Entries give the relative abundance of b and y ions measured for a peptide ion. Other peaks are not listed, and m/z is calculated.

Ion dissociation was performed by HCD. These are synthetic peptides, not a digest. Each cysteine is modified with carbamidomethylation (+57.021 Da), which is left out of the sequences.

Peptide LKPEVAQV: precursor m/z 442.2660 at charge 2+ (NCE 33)
(118.086 100%) [y1]
(242.186 60%) [b2]
(246.145 23%) [y2]
(284.179 6%) [b5 2+]
(317.182 11%) [y3]
(319.697 9%) [b6 2+]
(416.250 6%) [y4]
(468.282 11%) [b4]
(567.350 30%) [b5]
(638.387 36%) [b6]
(642.346 38%) [y6]
(766.446 15%) [b7]
(770.441 19%) [y7]

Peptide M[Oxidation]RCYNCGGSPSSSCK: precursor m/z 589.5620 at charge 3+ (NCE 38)
(147.113 9%) [y1]
(304.144 6%) [b2]
(307.143 28%) [y2]
(333.150 36%) [y6 2+]
(371.144 25%) [b5 2+]
(376.666 2%) [y7 2+]
(394.175 25%) [y3]
(451.159 8%) [b6 2+]
(464.174 12%) [b3]
(481.208 31%) [y4]
(568.240 48%) [y5]
(600.223 4%) [b10 2+]
(627.238 22%) [b4]
(665.292 100%) [y6]
(741.281 31%) [b5]
(752.324 14%) [y7]
(809.346 19%) [y8]
(866.367 26%) [y9]
(901.311 2%) [b6]
(1015.354 4%) [b8]
(1026.398 4%) [y10]
(1102.386 4%) [b9]

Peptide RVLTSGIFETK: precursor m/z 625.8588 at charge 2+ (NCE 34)
(147.113 67%) [y1]
(248.160 82%) [y2]
(256.177 3%) [b2]
(364.227 4%) [b7 2+]
(369.261 4%) [b3]
(377.203 10%) [y3]
(437.761 3%) [b8 2+]
(470.309 4%) [b4]
(524.271 17%) [y4]
(552.806 3%) [b10 2+]
(557.341 3%) [b5]
(614.362 47%) [b6]
(727.446 100%) [b7]
(781.409 1%) [y7]
(874.515 53%) [b8]
(882.457 3%) [y8]
(995.541 3%) [y9]
(1003.557 85%) [b9]
(1094.609 3%) [y10]
(1104.605 15%) [b10]

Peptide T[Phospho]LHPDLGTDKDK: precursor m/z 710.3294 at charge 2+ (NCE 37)
(147.113 11%) [y1]
(262.140 21%) [y2]
(390.235 13%) [y3]
(432.164 5%) [b3]
(494.751 4%) [y9 2+]
(505.262 5%) [y4]
(563.280 13%) [y10 2+]
(606.309 3%) [y5]
(663.331 11%) [y6]
(776.415 24%) [y7]
(891.442 8%) [y8]
(988.495 100%) [y9]

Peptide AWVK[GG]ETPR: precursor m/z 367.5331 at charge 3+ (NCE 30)
(136.589 2%) [y2 2+]
(175.119 20%) [y1]
(258.124 68%) [b2]
(272.172 46%) [y2]
(300.169 1%) [b4 2+]
(357.192 3%) [b3]
(372.704 20%) [y5 2+]
(373.219 42%) [y3]
(422.238 20%) [y6 2+]
(502.262 100%) [y4]
(515.277 3%) [y7 2+]
(744.400 37%) [y5]
(843.468 4%) [y6]

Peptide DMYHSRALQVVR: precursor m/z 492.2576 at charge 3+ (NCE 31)
(175.119 9%) [y1]
(247.075 12%) [b2]
(274.187 2%) [y2]
(373.256 5%) [y3]
(395.669 4%) [b6 2+]
(421.272 4%) [y7 2+]
(431.187 3%) [b7 2+]
(464.788 51%) [y8 2+]
(487.729 2%) [b8 2+]
(501.314 8%) [y4]
(533.317 91%) [y9 2+]
(547.197 2%) [b4]
(551.759 5%) [b9 2+]
(601.293 2%) [b10 2+]
(614.398 2%) [y5]
(614.849 100%) [y10 2+]
(680.369 3%) [y11 2+]

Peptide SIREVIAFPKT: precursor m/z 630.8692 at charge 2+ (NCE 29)
(248.160 6%) [y2]
(345.213 47%) [y3]
(357.224 1%) [b3]
(385.232 3%) [b7 2+]
(458.766 2%) [b8 2+]
(492.282 6%) [y4]
(507.293 2%) [b9 2+]
(563.319 2%) [y5]
(571.340 2%) [b10 2+]
(585.336 3%) [b5]
(698.420 7%) [b6]
(769.457 27%) [b7]
(916.525 100%) [b8]

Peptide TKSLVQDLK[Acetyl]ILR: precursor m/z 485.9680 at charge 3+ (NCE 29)
(175.119 19%) [y1]
(201.147 3%) [y3 2+]
(230.150 10%) [b2]
(265.171 2%) [b5 2+]
(286.200 9%) [y4 2+]
(288.203 25%) [y2]
(317.182 3%) [b3]
(329.200 4%) [b6 2+]
(342.742 11%) [y5 2+]
(386.714 8%) [b7 2+]
(400.255 1%) [y6 2+]
(401.287 71%) [y3]
(430.266 13%) [b4]
(464.285 4%) [y7 2+]
(513.819 1%) [y8 2+]
(529.334 21%) [b5]
(571.393 100%) [y4]
(657.393 4%) [b6]
(677.924 1%) [y11 2+]
(684.477 23%) [y5]
(772.420 34%) [b7]
(799.504 47%) [y6]
(885.504 11%) [b8]
(927.562 11%) [y7]
(1026.631 2%) [y8]
(1055.609 2%) [b9]

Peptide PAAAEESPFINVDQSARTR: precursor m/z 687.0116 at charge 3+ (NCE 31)
(169.097 50%) [b2]
(175.119 5%) [y1]
(240.134 39%) [b3]
(276.167 3%) [y2]
(311.171 15%) [b4]
(359.701 9%) [y6 2+]
(440.214 6%) [b5]
(523.771 2%) [y9 2+]
(569.257 4%) [b6]
(580.313 2%) [y10 2+]
(653.847 3%) [y11 2+]
(656.289 3%) [b7]
(702.373 38%) [y12 2+]
(718.395 15%) [y6]
(745.889 47%) [y13 2+]
(810.410 50%) [y14 2+]
(833.422 2%) [y7]
(874.932 50%) [y15 2+]
(900.410 1%) [b9]
(910.450 60%) [y16 2+]
(945.969 100%) [y17 2+]
(981.487 55%) [y18 2+]
(1013.494 1%) [b10]
(1046.534 3%) [y9]
(1403.739 2%) [y12]

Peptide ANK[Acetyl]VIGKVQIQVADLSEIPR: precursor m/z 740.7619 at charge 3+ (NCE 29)
(175.119 5%) [y1]
(186.087 8%) [b2]
(228.134 8%) [b4 2+]
(272.172 34%) [y2]
(356.193 98%) [b3]
(385.256 18%) [y3]
(426.769 3%) [b8 2+]
(455.261 35%) [b4]
(490.798 14%) [b9 2+]
(514.298 14%) [y4]
(547.340 11%) [b10 2+]
(564.306 1%) [y10 2+]
(568.345 19%) [b5]
(601.330 46%) [y5]
(611.369 16%) [b11 2+]
(660.904 10%) [b12 2+]
(696.422 3%) [b13 2+]
(714.414 40%) [y6]
(753.462 9%) [b7]
(753.936 4%) [b14 2+]
(798.459 5%) [y14 2+]
(826.970 27%) [y15 2+]
(829.441 56%) [y7]
(852.530 14%) [b8]
(883.512 42%) [y16 2+]
(900.479 100%) [y8]
(933.046 27%) [y17 2+]
(980.589 25%) [b9]
(999.547 58%) [y9]
(1018.099 9%) [y18 2+]
(1093.673 15%) [b10]
(1127.605 34%) [y10]
(1221.731 5%) [b11]
(1240.690 15%) [y11]
(1368.748 9%) [y12]
(1467.817 5%) [y13]

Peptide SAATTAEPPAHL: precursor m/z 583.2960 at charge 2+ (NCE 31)
(132.102 9%) [y1]
(159.076 25%) [b2]
(230.114 19%) [b3]
(269.161 9%) [y2]
(331.161 11%) [b4]
(437.251 7%) [y4]
(534.303 100%) [y5]
(663.346 11%) [y6]
(734.383 22%) [y7]
(835.431 23%) [y8]
(936.479 15%) [y9]
(1007.516 6%) [y10]

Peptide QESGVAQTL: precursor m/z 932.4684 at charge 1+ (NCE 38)
(132.102 43%) [y1]
(233.150 43%) [y2]
(258.108 100%) [b2]
(345.140 28%) [b3]
(361.208 4%) [y3]
(402.162 57%) [b4]
(501.230 24%) [b5]
(572.267 13%) [b6]

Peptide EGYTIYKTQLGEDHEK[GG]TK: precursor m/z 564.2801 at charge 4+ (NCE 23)
(187.071 1%) [b2]
(350.135 1%) [b3]
(378.704 1%) [y5 2+]
(436.217 2%) [y6 2+]
(467.232 1%) [y11 3+]
(509.930 8%) [y12 3+]
(529.249 11%) [y8 2+]
(564.285 100%) [y13 3+]
(585.791 9%) [y9 2+]
(601.979 34%) [y14 3+]
(635.662 26%) [y15 3+]
(649.820 2%) [y10 2+]
(690.016 7%) [y16 3+]
(700.344 8%) [y11 2+]
(709.023 3%) [y17 3+]
(764.392 2%) [y12 2+]
(845.923 2%) [y13 2+]